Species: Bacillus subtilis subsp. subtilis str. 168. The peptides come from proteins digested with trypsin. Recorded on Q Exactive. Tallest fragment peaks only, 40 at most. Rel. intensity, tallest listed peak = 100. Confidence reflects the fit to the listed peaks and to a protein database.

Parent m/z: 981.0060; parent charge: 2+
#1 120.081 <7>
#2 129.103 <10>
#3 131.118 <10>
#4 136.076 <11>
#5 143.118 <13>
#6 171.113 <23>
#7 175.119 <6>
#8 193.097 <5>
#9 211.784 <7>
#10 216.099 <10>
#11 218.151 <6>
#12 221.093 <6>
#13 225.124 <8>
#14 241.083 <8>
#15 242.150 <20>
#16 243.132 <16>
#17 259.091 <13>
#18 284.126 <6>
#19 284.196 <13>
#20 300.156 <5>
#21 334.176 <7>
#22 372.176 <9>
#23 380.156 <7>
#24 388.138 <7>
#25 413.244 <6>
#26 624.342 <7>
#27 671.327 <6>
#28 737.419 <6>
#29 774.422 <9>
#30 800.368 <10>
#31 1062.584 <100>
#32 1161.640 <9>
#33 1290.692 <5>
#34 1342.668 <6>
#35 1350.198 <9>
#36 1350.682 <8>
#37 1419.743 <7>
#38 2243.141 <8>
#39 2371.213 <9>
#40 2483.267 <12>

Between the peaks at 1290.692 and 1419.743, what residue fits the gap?
The gap is 129.051, which matches glutamate (E), residue mass 129.043.

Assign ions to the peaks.
y2 218.151
y6 624.342
y7 737.419
y10 1062.584
y11 1161.640
y12 1290.692
y13 1419.743
b2 171.113
b3 284.196
b4 413.244
b6 671.327
b7 800.368
y1-H2O 129.103
a2 143.118
int LE-H2O 225.124
int EE-H2O 241.083
int LE 243.132
int EE 259.091
int LEE 372.176
int EEE 388.138
imm(F) 120.081

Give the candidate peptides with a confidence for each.
AVLEEEQ[+0.9840]VPEVLSTFAAK
Probability correct: 99%
Other candidates: none

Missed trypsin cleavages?
None present.